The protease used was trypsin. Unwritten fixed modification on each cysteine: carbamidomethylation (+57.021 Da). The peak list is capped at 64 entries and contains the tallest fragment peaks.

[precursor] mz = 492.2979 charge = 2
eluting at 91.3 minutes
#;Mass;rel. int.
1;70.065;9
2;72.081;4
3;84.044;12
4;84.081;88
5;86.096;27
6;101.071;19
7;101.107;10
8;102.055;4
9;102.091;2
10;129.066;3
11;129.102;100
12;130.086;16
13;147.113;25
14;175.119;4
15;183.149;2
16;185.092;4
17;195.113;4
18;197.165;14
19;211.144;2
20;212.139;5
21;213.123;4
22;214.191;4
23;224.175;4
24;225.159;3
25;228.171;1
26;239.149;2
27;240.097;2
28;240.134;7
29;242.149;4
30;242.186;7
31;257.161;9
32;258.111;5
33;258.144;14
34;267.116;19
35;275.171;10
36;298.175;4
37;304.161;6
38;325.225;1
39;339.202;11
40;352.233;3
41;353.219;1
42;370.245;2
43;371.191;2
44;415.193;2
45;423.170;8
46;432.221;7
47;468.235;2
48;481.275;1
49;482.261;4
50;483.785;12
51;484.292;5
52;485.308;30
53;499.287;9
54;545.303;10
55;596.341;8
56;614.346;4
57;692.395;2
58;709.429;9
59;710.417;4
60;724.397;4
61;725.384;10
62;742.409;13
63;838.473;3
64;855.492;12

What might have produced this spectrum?
1. KIQEPLQK (almost certain)

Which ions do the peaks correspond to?
mz,ion
147.113,y1
275.171,y2
485.308,y4
614.346,y5
742.409,y6
855.492,y7
242.186,b2
370.245,b3
499.287,b4
596.341,b5
709.429,b6
129.102,y1-18
130.086,y1-17
257.161,y2-18
258.144,y2-17
724.397,y6-18
725.384,y6-17
838.473,y7-17
224.175,b2-18
225.159,b2-17
352.233,b3-18
353.219,b3-17
481.275,b4-18
482.261,b4-17
692.395,b6-17
101.107,a1
214.191,a2
483.785,prec-17(2+)
183.149,int(PL-28)
211.144,int(PL)
240.097,int(QE-18)
242.149,int(IQ)
258.111,int(QE)
339.202,int(PLQ)
371.191,int(IQE)
70.065,immonium P
84.044,immonium E-18
84.081,immonium K-17
86.096,immonium L/I
101.071,immonium Q
102.055,immonium E

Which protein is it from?
Protein phosphatase CheZ (cheZ, O24976, Helicobacter pylori), residues 125 to 132.

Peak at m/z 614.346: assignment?
The peak at m/z 614.346 comes from y5, that is, the last 5 residues (EPLQK), charge 1+.

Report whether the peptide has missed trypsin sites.
After K1; 1 in total.